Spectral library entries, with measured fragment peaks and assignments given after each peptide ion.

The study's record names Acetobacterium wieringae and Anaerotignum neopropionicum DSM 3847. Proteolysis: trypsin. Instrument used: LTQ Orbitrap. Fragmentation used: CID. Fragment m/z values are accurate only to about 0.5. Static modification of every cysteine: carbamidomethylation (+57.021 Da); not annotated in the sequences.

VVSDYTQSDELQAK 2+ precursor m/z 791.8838
329.2=8 = y3-NH3,
346.3=11 = y3,
400.7=4,
447.4=4,
449.0=6,
459.2=17 = y4,
465.2=11,
467.2=5,
536.4=7 = a5,
546.4=6,
564.2=23 = b5,
570.5=8,
579.3=4,
584.1=6,
588.3=33 = y5,
589.3=9 = y5+i,
591.9=12 = y10^2,
595.2=5,
629.1=5,
644.5=5,
647.3=12 = b6-H2O,
665.2=14 = b6,
674.9=9,
676.2=4,
683.8=36 = y12-H2O^2,
684.5=8,
692.9=49 = y12^2,
694.2=6,
703.4=33 = y6,
742.3=6 = y13^2,
758.3=4,
759.2=9,
772.3=5 = y7-H2O,
773.5=13,
774.2=25,
775.4=15,
779.2=5,
782.9=59 = prec-H2O^2,
862.1=9,
880.3=4 = b8,
900.4=14 = y8-H2O,
901.5=13,
918.4=48 = y8,
959.9=4,
977.4=5 = b9-H2O,
995.2=7 = b9,
1001.5=10 = y9-H2O,
1019.4=100 = y9,
1106.1=4,
1124.2=11 = b10,
1182.5=29 = y10,
1219.4=8 = b11-H2O,
1237.4=23 = b11,
1238.4=7 = b11+i,
1297.4=18 = y11,
1347.2=6,
1347.9=7,
1365.4=29 = b12,
1366.5=8 = b12+i,
1367.7=6,
1384.5=64 = y12,
1385.5=4 = y12+i,
1436.4=16 = b13,
1437.1=6
Chance of being right: 0.99

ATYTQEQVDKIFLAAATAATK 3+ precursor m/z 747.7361
319.3=11 = y3,
390.3=21 = y4,
443.1=5,
473.4=7 = y5-H2O,
491.3=24 = y5,
544.4=19 = y6-H2O,
561.8=9,
562.5=31 = y6,
577.3=15,
582.9=7 = b10^2,
615.3=18,
617.3=7,
625.5=5,
630.3=8 = b11-H2O^2 or y18-H2O^3,
632.7=7,
633.5=39 = y7,
639.5=24 = b11^2,
683.5=5,
686.4=28 = y8-H2O,
694.3=8 = b6,
698.9=9,
703.8=21 = b12-H2O^2,
704.6=46 = y8,
712.8=33 = b12^2,
727.1=10,
730.8=6,
734.7=5,
735.7=13,
760.4=24 = b13-H2O^2,
769.4=39 = b13^2,
783.7=10,
795.9=27 = b14-H2O^2,
799.5=12 = y9-H2O,
801.4=7,
804.2=11,
804.9=76 = b14^2,
805.5=9,
817.4=22 = y9,
831.2=17,
840.4=100 = b15^2,
866.8=10,
875.9=76 = b16^2,
881.9=8,
889.8=16,
904.5=5 = b8-NH3,
917.4=34 = b17-H2O^2,
921.3=12 = b8,
922.0=5,
926.4=89 = b17^2,
928.7=7,
952.9=48,
953.6=7,
961.8=21,
964.5=19 = y10,
988.7=9 = b19-H2O^2,
992.6=9,
997.4=39 = b19^2,
1026.0=5,
1029.9=6,
1039.0=17 = b20-H2O^2,
1047.9=45 = b20^2,
1164.2=10,
1277.6=14 = b11,
1424.6=7 = b12
Chance of being right: 0.99

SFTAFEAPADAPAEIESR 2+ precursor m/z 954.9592
355.3=2,
473.0=2,
476.3=2,
504.7=5,
520.4=2,
523.0=1,
536.3=3 = b5-H2O,
539.0=2,
554.1=3,
568.6=2,
596.8=6,
607.3=3,
619.1=4,
625.4=5,
636.3=4,
642.5=2,
646.9=1,
655.0=2,
665.5=2,
667.5=5,
683.3=7 = b6,
692.5=2,
702.6=1,
727.0=4,
736.4=11 = b7-H2O,
740.5=4,
801.3=22 = y7,
802.1=4,
836.2=3,
838.0=3 = y16^2,
838.9=2,
872.7=7 = y8,
902.7=7,
905.3=1,
909.6=7,
919.7=1,
922.1=2,
936.3=3,
937.5=15,
945.8=7,
987.7=7,
991.0=1,
1037.1=4,
1055.4=1,
1058.3=7,
1108.5=19 = b11,
1109.5=2 = b11+i,
1137.8=4,
1155.6=100 = y11,
1208.7=3 = y12-H2O,
1226.7=16 = y12,
1316.5=3,
1355.4=3,
1356.1=4,
1357.0=3,
1383.0=2,
1518.6=1 = b15,
1648.6=5
Chance of being right: 0.99

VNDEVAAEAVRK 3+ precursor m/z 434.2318
169.1=2,
186.2=3 = a2,
197.0=2,
214.0=4 = b2,
237.3=1,
329.2=2,
343.6=1,
372.7=9 = y7^2,
379.7=2,
412.3=2,
413.4=3 = y8-H2O^2,
415.4=2,
416.6=2,
419.1=5,
422.5=28 = y8^2,
424.5=1,
425.5=6,
427.6=2,
441.1=2,
446.2=2,
478.1=3,
483.8=13,
484.8=1,
486.7=9 = y9^2,
502.0=1,
504.4=1,
505.3=1,
516.8=21,
529.7=2,
540.1=2,
544.3=87 = y10^2,
545.0=8,
551.1=1,
557.2=1,
558.2=1,
569.0=1,
584.0=4,
584.6=4,
593.0=51,
594.1=3,
601.5=100 = y11^2,
602.7=2,
606.3=2,
607.3=3,
744.5=3 = y7
Chance of being right: 0.99

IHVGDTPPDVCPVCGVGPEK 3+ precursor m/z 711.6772
430.4=19 = y4,
458.2=3,
459.8=2,
466.4=6,
472.0=50 = y9^2,
502.3=5,
516.5=21 = b10^2,
524.8=11,
539.9=3,
540.6=3,
541.8=3,
545.7=4,
550.9=5,
552.1=45 = y10^2,
553.4=3,
571.2=5,
574.4=5,
582.4=7,
586.6=10 = y6,
587.4=29 = b11-H2O^2,
588.1=6,
589.2=3,
596.3=59 = b11^2,
597.0=20,
597.9=4,
601.3=3,
602.1=3,
605.4=3 = b6-H2O,
623.3=8 = b6,
624.4=10,
629.5=3,
680.7=5,
685.7=9,
691.8=3,
693.3=4,
694.4=23 = b13^2,
702.0=4,
703.0=14,
746.5=14 = y7,
747.6=6 = y7+i,
756.0=11 = y14^2,
756.6=8,
774.6=8 = b14^2,
803.1=3 = b15^2,
806.7=3 = y15^2,
834.3=3,
843.7=13 = b16-H2O^2,
844.7=3,
852.5=46 = b16^2,
872.3=4,
881.0=6 = b17^2,
932.5=12 = b9,
933.6=5 = b9+i,
941.9=12 = y18^2,
942.6=100 = y9,
943.5=25 = y9+i,
994.3=8 = b19^2,
1031.6=21 = b10,
1032.4=5 = b10+i,
1066.5=3,
1102.4=17 = y10,
1103.5=7 = y10+i,
1191.6=21 = b11,
1192.7=4 = b11+i
Chance of being right: 0.99